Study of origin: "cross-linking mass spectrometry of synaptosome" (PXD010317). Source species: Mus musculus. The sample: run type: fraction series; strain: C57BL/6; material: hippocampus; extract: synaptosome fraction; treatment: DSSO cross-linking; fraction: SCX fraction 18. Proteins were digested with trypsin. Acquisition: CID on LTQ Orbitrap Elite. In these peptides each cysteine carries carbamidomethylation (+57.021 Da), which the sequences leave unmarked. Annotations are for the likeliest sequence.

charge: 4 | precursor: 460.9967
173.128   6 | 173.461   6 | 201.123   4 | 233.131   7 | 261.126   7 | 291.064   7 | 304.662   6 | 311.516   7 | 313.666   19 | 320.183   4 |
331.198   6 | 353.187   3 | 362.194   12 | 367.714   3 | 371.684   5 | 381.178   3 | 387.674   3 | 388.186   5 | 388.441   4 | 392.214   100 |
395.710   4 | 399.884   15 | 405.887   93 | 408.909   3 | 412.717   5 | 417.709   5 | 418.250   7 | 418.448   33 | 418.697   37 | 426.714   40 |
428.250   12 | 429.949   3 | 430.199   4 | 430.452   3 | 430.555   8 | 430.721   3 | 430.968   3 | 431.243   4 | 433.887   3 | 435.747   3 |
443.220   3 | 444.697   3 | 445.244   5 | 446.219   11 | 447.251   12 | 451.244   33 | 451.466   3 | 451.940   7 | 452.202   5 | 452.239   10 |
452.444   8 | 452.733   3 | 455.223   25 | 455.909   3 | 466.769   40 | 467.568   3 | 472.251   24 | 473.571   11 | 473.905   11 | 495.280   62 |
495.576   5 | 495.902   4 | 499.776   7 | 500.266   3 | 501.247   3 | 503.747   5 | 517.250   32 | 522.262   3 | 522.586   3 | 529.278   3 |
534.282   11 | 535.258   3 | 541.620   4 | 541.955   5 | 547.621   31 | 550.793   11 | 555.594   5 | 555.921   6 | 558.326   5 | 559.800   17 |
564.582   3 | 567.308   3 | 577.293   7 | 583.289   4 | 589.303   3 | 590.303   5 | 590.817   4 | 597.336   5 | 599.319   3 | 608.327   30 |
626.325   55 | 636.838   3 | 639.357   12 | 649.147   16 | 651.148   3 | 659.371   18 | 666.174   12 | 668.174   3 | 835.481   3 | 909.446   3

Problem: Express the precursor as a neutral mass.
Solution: 1839.958 Da, the result of (m/z minus 1.00728) times 4.

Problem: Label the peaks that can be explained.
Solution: y7 = 639.357, y7++ = 320.183, y9 = 835.481, y10++ = 466.769, y10+++ = 311.516, y11++ = 495.280, y12++ = 559.800, y13++ = 608.327, y13+++ = 405.887, y14++ = 636.838, y17+++ = 547.621, b2 = 201.123, b4 = 472.251, b6 = 626.325, b6++ = 313.666, b7++ = 362.194, b8++ = 426.714, b9 = 909.446, b9++ = 455.223, b10++ = 503.747, y12-H2O++ = 550.793, y13-H2O++ = 599.319, b6-H2O++ = 304.662, b7-H2O++ = 353.187, b8-H2O++ = 417.709, b9-H2O++ = 446.219, a2 = 173.128, internal-PGPE = 381.178

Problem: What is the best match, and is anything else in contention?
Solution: SLRDPGPEGPPVGGHAVAK (99%)

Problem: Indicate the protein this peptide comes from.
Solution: KICSTOR complex protein SZT2 (Szt2, A2A9C3), residues 1066 to 1084.

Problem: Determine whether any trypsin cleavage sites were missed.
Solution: The count is 1, after R3.